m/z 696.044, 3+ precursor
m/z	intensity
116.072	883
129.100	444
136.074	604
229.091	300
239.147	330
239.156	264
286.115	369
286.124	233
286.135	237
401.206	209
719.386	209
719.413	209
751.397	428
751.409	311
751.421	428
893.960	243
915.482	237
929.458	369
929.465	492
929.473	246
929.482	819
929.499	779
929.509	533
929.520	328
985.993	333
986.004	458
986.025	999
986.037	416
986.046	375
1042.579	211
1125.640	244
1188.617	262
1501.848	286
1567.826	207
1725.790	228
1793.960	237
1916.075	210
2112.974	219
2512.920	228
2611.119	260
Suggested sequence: KMRMATPLLM(ox)QALPMGALP - fairly confident
Chemical formula: C91H160N24O23S4
Backbone bonds with an ion: 7 of 18
Protein: HLA class II histocompatibility antigen gamma chain (CD74, P04233)
Position in protein: 106-124
Residues the ladder does not order: K1-T6, P7-L8, M10-L13, P14-G16
Peak annotations:
116.072	883	y(1)
129.100	444	?
136.074	604	?
229.091	300	?
239.147	330	?
239.156	264	?
286.115	369	?
286.124	233	internal-PMG
286.135	237	?
401.206	209	?
719.386	209	b(6)
719.413	209	?
751.397	428	?
751.409	311	b(13)++
751.421	428	?
893.960	243	b(16)++
915.482	237	?
929.458	369	?
929.465	492	?
929.473	246	?
929.482	819	b(17)++
929.499	779	?
929.509	533	b(8)
929.520	328	?
985.993	333	?
986.004	458	?
986.025	999	b(18)++
986.037	416	?
986.046	375	?
1042.579	211	b(9)
1125.640	244	b(10)-CH4SO
1188.617	262	?
1501.848	286	b(13)
1567.826	207	?
1725.790	228	?
1793.960	237	b(17)-CH4SO
1916.075	210	?
2112.974	219	?
2512.920	228	?
2611.119	260	?

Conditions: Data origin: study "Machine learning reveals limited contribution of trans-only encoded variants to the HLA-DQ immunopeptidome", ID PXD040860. The sample material stems from Homo sapiens. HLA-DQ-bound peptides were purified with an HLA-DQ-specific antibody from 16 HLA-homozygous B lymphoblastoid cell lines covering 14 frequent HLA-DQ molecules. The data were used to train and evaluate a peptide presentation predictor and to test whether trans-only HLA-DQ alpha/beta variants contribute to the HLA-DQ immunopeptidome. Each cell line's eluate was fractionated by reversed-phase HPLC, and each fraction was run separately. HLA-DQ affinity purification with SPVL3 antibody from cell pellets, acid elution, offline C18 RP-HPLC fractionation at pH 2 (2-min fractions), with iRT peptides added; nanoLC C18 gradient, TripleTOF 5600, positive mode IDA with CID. Conditions of this sample: run type: fraction series; strain: IHW09093; material: HLA-homozygous B lymphoblastoid cells; medium: RPMI with 15% fetal bovine serum and sodium pyruvate; extract: HLA-DQ-bound peptides (SPVL3 antibody affinity eluate); fraction: RP-HPLC fraction 27. The peptides were analyzed without enzymatic digestion. MS instrument: TripleTOF 5600.